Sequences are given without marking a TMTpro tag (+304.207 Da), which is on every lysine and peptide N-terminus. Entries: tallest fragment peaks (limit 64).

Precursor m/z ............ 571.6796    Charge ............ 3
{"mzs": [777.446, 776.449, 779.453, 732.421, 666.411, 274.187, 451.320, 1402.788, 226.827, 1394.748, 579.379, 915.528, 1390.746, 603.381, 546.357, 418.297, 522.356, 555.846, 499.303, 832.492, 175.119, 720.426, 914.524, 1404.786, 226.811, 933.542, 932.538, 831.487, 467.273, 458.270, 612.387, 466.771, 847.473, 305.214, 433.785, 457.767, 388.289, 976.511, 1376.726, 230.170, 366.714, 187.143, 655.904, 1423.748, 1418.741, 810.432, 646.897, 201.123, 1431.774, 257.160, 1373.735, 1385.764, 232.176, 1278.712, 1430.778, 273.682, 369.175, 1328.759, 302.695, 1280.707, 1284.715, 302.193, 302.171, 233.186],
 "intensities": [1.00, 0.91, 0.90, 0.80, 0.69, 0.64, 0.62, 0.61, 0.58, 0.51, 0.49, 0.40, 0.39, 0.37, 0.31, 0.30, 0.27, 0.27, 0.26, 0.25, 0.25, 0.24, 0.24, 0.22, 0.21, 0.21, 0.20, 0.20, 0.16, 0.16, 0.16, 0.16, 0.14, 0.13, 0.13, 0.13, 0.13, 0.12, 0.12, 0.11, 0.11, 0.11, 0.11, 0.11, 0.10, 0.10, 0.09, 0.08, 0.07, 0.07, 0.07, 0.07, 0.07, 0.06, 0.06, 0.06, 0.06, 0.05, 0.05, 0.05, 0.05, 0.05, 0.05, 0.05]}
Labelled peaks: 175.119 is y1, 257.160 is y2-NH3, 274.187 is y2, 305.214 is tag ion, 433.785 is b2++, 499.303 is b3++, 555.846 is b4++, 603.381 is b5-H2O++, 612.387 is b5++, 646.897 is b6-H2O++, 655.904 is b6++, 720.426 is b7++, 847.473 is y7, 976.511 is y8
Possible identities:
  KEMIISEVR, very high, 99%
Chemical formula: C63[13C]14H135N15[15N]4O21S
Calculated monoisotopic mass: 1712.0152 Da
Precursor mass error: +1.0 ppm
Measured neutral mass: 1712.017 Da
Likely co-fragmented peptide: LQGEVTISGAK, 3+, precursor 571.01. Ions: 451.320 is y1, 522.356 is y2, 546.357 is b2, 579.379 is y3, 666.411 is y4, 732.421 is b4, 831.487 is b5, 932.538 is b6

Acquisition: The protease here was trypsin. Spectra were acquired on Orbitrap Fusion Lumos.